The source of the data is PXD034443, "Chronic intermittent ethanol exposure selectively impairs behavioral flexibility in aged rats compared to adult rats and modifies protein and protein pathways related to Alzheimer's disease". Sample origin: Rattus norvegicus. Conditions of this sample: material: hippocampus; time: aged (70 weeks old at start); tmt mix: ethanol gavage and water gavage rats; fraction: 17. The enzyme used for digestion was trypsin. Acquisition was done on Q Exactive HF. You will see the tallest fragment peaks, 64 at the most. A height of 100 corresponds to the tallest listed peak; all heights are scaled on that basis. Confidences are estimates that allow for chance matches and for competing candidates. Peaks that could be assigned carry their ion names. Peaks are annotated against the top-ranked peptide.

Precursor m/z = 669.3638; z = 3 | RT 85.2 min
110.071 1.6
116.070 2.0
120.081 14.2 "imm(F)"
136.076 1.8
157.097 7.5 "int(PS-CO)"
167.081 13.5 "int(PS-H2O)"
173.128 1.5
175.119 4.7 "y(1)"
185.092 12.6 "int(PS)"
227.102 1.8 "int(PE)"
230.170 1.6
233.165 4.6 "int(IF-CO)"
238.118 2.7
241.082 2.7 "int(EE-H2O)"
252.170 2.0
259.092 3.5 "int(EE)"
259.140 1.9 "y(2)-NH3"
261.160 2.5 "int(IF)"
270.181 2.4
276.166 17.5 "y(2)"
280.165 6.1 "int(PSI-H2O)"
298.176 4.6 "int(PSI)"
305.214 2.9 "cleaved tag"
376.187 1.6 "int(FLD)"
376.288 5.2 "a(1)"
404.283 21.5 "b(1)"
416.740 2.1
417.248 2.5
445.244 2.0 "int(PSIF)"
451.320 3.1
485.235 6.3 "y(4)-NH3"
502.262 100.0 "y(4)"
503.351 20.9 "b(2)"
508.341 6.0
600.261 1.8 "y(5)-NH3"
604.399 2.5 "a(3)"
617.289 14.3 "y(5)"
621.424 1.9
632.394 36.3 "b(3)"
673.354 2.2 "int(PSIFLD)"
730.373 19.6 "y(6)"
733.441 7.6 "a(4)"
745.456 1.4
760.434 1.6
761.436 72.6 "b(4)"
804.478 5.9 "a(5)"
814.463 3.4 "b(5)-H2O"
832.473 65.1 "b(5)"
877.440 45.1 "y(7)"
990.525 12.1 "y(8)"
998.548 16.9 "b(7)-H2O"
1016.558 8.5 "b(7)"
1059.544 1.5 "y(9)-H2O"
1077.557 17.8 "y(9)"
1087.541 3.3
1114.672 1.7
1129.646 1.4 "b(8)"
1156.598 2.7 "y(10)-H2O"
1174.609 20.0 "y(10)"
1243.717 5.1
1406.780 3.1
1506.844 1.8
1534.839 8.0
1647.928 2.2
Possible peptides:
- [TMTpro]-VVEEAPSIFLDPETR (0.99)
Molecular formula: C84[13C]7H145N19[15N]2O29 | Calculated monoisotopic mass: 2005.0693 Da | Precursor error: +0.2 ppm | Cleavages seen: 13 of 14 | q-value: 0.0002 | Organism: Rattus norvegicus | Residues whose order the peaks leave open: P12-E13